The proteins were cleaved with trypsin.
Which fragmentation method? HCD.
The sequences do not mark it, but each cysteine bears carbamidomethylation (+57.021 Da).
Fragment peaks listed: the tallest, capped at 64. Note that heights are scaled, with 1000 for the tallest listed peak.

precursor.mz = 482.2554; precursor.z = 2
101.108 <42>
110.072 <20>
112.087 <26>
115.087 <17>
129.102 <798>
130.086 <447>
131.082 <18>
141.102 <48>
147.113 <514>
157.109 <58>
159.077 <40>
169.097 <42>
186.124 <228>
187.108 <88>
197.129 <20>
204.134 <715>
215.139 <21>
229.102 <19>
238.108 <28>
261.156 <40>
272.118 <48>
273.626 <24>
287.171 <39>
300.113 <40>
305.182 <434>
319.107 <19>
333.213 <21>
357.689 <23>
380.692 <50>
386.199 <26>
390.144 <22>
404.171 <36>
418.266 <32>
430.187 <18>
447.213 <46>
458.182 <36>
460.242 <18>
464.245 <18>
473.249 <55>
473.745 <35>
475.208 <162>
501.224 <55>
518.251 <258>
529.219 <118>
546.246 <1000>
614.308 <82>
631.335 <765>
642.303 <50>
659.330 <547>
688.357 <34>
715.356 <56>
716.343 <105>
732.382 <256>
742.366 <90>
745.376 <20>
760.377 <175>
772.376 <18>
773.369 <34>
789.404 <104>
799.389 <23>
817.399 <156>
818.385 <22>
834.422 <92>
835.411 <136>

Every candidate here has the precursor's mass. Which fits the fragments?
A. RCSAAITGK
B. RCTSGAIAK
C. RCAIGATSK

A

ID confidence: near certain
Assigned peaks: imm(K) 101.11, imm(R-NH3) 112.09, y1-H2O 129.10, y1-NH3 130.09, int SA-CO 131.08, y1 147.11, int SA 159.08, y2-H2O 186.12, y2-NH3 187.11, int IT-H2O 197.13, y2 204.13, int IT 215.14, b4-H2O^2 229.10, b4^2 238.11, b5^2 273.63, y3-H2O 287.17, b2-NH3 300.11, y3 305.18, int CSA 319.11, b7^2 380.69, int CSAA 390.14, b3 404.17, y4 418.27, a4 447.21, b4-NH3 458.18, precursor-H2O^2 473.25, precursor-NH3^2 473.75, b4 475.21, a5 518.25, b5-NH3 529.22, b5 546.25, a6 631.34, b6-NH3 642.30, b6 659.33, a7 732.38, b7-H2O 742.37, b7 760.38, a8 789.40, b8-H2O 799.39, b8 817.40